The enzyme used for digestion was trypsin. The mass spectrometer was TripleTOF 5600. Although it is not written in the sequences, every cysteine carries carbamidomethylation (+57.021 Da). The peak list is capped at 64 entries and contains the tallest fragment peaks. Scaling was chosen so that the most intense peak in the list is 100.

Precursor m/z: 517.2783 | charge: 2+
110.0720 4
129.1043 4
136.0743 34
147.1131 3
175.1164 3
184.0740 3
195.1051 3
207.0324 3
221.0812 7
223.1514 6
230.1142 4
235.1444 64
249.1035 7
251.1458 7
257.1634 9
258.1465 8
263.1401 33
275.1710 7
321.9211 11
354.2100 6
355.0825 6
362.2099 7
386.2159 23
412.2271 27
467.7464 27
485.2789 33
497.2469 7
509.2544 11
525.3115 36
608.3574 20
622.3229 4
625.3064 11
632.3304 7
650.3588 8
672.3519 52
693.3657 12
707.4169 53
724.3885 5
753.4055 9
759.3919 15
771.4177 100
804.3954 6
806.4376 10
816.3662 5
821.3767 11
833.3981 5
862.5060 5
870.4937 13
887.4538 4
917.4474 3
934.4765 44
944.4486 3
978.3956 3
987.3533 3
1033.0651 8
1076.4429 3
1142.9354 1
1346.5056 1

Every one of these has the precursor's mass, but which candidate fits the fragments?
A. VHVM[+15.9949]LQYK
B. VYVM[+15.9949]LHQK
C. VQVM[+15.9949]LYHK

Answer: B

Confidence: high, 99%
Identified fragments: 110.0720 (immonium H); 129.1043 (y1-H2O); 136.0743 (immonium Y); 147.1131 (y1); 235.1444 (a2); 257.1634 (y2-H2O); 258.1465 (y2-NH3); 263.1401 (b2); 275.1710 (y2); 362.2099 (b3); 386.2159 (y6 2+); 412.2271 (y3); 467.7464 (y7 2+); 485.2789 (precursor-CH4SO 2+); 525.3115 (y4); 608.3574 (y5-CH4SO); 622.3229 (b5); 672.3519 (y5); 707.4169 (y6-CH4SO); 759.3919 (b6); 771.4177 (y6); 887.4538 (b7); 917.4474 (y7-NH3); 934.4765 (y7)